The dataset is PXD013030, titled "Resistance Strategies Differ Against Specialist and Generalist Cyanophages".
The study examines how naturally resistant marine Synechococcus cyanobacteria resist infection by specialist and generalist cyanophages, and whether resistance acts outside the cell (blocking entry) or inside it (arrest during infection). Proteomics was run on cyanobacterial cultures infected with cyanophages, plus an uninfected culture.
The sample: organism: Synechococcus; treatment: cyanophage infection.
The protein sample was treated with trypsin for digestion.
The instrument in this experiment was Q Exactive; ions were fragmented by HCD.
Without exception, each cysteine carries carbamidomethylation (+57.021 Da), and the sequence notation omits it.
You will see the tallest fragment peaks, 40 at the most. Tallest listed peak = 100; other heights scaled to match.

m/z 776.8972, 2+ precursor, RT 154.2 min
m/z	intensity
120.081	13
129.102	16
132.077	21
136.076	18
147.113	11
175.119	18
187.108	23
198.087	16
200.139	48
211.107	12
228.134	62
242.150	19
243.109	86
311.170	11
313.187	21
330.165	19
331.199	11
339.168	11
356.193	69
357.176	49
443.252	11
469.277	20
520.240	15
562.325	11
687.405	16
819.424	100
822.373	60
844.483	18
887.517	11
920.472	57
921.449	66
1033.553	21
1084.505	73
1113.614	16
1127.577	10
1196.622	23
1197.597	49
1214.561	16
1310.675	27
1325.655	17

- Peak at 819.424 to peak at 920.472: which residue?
  Delta = 101.048; match: threonine (T) (residue mass 101.048).

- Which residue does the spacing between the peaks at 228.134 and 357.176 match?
  Difference 129.042, in line with glutamate (E) (residue mass 129.043).

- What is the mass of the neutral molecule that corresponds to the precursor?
  The m/z less the proton mass (1.00728), all multiplied by 2, is 1551.780 Da.

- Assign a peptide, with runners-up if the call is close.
  NLEYITPPISDYK
Estimated probability: 99%

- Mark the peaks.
  129.102 y1-H2O | 136.076 immonium Y | 147.113 y1 | 200.139 a2 | 211.107 b2-NH3 | 228.134 b2 | 339.168 b3-H2O | 357.176 b3 | 520.240 b4 | 819.424 y7 | 920.472 y8 | 1033.553 y9 | 1196.622 y10 | 1325.655 y11

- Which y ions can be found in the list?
  y1, y7, y8, y9, y10 and y11.

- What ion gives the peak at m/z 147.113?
  At m/z 147.113 the ion is y1, which denotes the last residue (K), charge 1+.